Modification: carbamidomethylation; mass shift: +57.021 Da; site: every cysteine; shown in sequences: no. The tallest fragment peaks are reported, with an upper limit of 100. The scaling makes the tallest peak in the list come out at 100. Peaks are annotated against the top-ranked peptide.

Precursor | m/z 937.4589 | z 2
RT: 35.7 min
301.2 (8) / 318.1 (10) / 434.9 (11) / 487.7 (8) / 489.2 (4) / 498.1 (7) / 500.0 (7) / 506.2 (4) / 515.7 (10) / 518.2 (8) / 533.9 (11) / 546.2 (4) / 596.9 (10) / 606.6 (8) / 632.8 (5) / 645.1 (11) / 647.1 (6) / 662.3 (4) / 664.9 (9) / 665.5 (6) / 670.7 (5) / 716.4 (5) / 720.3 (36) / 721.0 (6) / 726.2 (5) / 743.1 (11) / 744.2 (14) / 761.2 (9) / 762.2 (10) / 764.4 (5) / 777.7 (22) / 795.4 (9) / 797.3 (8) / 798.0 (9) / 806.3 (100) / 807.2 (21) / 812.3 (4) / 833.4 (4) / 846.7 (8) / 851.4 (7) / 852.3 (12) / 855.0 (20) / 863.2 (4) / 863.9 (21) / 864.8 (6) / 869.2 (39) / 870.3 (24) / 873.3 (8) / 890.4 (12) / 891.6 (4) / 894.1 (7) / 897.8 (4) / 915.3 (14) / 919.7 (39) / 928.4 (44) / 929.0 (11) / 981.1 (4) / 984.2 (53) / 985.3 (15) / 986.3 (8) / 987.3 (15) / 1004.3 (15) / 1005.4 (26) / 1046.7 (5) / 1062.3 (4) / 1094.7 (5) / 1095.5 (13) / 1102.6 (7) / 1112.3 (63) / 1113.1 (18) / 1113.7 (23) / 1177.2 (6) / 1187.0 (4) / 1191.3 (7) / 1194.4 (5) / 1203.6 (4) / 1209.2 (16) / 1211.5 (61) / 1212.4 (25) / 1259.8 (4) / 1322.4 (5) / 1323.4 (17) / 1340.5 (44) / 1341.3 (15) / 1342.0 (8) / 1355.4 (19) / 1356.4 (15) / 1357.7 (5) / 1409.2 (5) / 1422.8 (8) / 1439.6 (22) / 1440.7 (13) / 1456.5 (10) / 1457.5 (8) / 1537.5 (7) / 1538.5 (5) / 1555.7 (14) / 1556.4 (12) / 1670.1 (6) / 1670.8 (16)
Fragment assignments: 318.1 -> y3 +NGK, 518.2 -> y5 +TV, 812.3 -> y7 +FF, 869.2 -> y8 +G, 984.2 -> y9 +D, 1112.3 -> y10 +K, 1211.5 -> y11 +V, 1340.5 -> y12 +E, 670.7 -> y12²⁺, 1439.6 -> y13 +V, 720.3 -> y13²⁺, 777.7 -> y14²⁺ +D, 806.3 -> y15²⁺ +G, 863.9 -> y16²⁺ +N(deam), 434.9 -> b4, 533.9 -> b5 +V, 762.2 -> b7 +EV, 890.4 -> b8 +K, 1005.4 -> b9 +D, 1062.3 -> b10 +G, 1209.2 -> b11 +F, 1556.4 -> b14 +FTV, 1670.8 -> b15 +N, 500.0 -> y5-H2O, 647.1 -> y6-H2O, 851.4 -> y8-H2O, 852.3 -> y8-NH3, 1095.5 -> y10-NH3, 1194.4 -> y11-NH3, 1322.4 -> y12-H2O, 1537.5 -> y14-NH3, 645.1 -> b6-H2O, 744.2 -> b7-H2O, 873.3 -> b8-NH3, 987.3 -> b9-H2O, 1191.3 -> b11-H2O, 928.4 -> prec-H2O²⁺, 870.3 -> y8 13C, 891.6 -> b8 13C, 985.3 -> y9 13C, 1212.4 -> y11 13C, 1440.7 -> y13 13C
First choice: FN(deam)GDVEVKDGFFTVNGK
Conf.: confident
Formula: C85H124N20O28
Mass error: +7.4 ppm
Matched intensity: 62%
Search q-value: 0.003
Protein match: Glyceraldehyde-3-phosphate dehydrogenase (C8U37_105161, A0A2T5IN64)
Protein positions: 54-70
Protein's organism: Trichococcus patagoniensis
Precursor neutral mass: 1872.903 Da
Residues the ladder does not order: T13-V14, G16-K17

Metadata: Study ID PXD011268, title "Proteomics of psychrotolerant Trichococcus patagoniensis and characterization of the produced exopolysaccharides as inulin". Species of origin: Trichococcus patagoniensis. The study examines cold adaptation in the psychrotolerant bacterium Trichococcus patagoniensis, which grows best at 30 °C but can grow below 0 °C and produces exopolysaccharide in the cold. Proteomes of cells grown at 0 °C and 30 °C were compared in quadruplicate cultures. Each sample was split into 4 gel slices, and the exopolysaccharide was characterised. Sample conditions: strain: DSM 18806T; material: cells; treatment: growth at 30 °C; extract: French press lysate, in-gel tryptic digest; fraction: gel slice c. Proteins were subjected to digestion with trypsin. Peptides were fragmented with CID and the spectra were recorded on LTQ Orbitrap. Fragment m/z values are accurate only to about 0.5.